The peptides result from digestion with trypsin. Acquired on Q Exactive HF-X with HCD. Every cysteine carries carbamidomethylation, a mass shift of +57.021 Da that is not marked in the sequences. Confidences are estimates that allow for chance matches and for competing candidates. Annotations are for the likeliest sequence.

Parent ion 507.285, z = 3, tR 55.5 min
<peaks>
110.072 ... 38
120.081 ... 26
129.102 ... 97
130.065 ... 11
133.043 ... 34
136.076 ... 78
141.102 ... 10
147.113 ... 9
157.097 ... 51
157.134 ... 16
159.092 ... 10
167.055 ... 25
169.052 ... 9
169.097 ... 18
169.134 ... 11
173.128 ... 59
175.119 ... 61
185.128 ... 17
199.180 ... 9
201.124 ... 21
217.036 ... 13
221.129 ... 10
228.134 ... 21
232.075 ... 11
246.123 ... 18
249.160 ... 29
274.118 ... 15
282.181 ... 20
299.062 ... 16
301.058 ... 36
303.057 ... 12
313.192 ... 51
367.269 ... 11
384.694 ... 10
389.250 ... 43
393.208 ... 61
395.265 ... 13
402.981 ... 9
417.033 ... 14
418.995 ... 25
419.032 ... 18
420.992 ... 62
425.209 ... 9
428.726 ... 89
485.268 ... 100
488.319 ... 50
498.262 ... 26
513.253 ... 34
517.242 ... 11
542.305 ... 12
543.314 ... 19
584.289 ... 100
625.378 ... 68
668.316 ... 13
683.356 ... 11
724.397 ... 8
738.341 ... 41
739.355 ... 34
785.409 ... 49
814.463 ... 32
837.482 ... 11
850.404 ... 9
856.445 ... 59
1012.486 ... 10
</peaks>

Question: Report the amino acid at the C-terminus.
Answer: Arginine, R.

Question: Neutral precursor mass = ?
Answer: From (m/z − 1.00728) × 3 we get 1518.833 Da.

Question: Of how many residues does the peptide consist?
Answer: 14 amino acid residues.

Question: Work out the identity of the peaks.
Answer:
- 175.119: y1 +R
- 513.253: y4 +SNH
- 584.289: y5 +A
- 683.356: y6 +V
- 1012.486: y9 +TNN
- 282.181: b3 +IPA
- 395.265: b4 +L
- 837.482: b8
- 367.269: a4
- 110.072: H immonium

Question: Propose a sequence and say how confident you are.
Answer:
* IPALITNNVASNHR, probability 98%

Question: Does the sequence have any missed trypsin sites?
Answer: None.

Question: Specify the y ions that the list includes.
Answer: y1, y4, y5, y6 and y9.

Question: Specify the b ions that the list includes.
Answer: b3, b4 and b8.